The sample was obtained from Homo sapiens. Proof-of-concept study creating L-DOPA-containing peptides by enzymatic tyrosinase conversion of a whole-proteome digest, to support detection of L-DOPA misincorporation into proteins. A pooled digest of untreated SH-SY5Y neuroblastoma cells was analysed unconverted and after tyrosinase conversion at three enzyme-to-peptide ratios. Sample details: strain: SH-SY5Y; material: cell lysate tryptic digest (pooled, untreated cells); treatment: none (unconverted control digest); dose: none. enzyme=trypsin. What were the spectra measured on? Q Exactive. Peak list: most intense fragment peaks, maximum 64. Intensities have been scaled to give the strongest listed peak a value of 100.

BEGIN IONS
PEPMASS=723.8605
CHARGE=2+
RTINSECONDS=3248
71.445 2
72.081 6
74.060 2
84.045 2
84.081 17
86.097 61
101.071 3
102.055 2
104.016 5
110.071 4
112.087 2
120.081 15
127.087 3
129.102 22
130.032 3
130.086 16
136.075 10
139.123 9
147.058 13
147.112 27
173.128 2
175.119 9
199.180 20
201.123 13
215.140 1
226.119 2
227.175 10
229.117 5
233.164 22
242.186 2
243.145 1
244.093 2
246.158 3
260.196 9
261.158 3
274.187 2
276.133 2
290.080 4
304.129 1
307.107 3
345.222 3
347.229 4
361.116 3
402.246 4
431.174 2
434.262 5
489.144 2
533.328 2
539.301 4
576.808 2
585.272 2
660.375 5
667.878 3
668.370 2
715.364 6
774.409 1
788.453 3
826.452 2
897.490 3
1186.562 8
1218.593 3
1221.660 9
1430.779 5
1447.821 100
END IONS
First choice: FIC[Propionamide]DASSLHQVR (confidence 0.99)
Modified residues: propionamide on C3; Formula: C62H99N19O19S; Calculated mass: 1445.7085 Da; Matched intensity: 30%; Backbone bonds with an ion: 7 of 11; Protein's organism: Homo sapiens; Order not fixed by the main ion series: F1-I2, C3-D4, S6-L8
Explained peaks:
y(1)	175.119
y(2)	274.187
y(3)	402.246
y(4)	539.301
y(7)	826.452
y(8)	897.490
y(10)	1186.562
b(2)	261.158
y(10)-NH3++	585.272
a(2)	233.164
C[Propionamide]DA internal	361.116
immonium V	72.081
immonium Q-NH3	84.045
immonium L/I	86.097
immonium Q	101.071
immonium H	110.071
immonium R-NH3	112.087
immonium F	120.081
Likely co-fragmented peptide: LLYNRPGTVSSLK, charge 2, m/z 724.41; its peaks: y(1) 147.112, b(2) 227.175, y(2) 260.196, y(3) 347.229, y(4) 434.262, y(5) 533.328, y(8) 788.453, y(11) 1221.660